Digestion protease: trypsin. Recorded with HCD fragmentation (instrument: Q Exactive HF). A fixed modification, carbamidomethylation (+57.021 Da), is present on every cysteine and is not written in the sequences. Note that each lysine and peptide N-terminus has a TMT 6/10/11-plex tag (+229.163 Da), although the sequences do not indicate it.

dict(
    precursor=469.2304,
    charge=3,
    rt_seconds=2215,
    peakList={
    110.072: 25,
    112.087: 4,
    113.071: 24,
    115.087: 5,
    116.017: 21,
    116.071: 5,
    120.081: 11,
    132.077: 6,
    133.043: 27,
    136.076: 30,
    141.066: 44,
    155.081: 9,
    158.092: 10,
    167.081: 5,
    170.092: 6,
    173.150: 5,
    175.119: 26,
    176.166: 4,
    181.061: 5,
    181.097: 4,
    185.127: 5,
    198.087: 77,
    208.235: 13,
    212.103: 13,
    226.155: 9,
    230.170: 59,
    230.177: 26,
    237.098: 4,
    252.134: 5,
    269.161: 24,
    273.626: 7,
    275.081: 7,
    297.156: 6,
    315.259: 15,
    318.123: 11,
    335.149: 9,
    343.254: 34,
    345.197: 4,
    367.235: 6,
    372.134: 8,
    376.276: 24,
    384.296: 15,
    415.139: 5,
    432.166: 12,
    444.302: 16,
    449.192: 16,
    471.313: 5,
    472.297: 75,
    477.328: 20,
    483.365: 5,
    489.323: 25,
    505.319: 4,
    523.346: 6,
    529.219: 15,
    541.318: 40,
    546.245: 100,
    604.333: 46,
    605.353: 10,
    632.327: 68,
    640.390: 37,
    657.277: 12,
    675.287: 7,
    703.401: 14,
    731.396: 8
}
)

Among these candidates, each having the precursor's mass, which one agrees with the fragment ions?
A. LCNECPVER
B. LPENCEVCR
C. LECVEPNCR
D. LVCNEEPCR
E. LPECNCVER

C, that is, LECVEPNCR. Matched b and y ions by option: 2 for A, 3 for B, 10 for C, 3 for D and 2 for E.

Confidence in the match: high
Interpreted peaks: 112.09 R-NH3 immonium, 133.04 C(cam) immonium, 158.09 y1-NH3+, 175.12 y1+, 212.10 int PN, 230.17 cleaved tag, 273.63 y4++, 275.08 int NC, 315.26 a1+, 318.12 y2-NH3+, 335.15 y2+, 343.25 b1+, 372.13 int PNC, 432.17 y3-NH3+, 444.30 a2+, 449.19 y3+, 472.30 b2+, 529.22 y4-NH3+, 546.25 y4+, 604.33 a3+, 632.33 b3+, 657.28 y5-H2O+, 675.29 y5+, 703.40 a4+, 731.40 b4+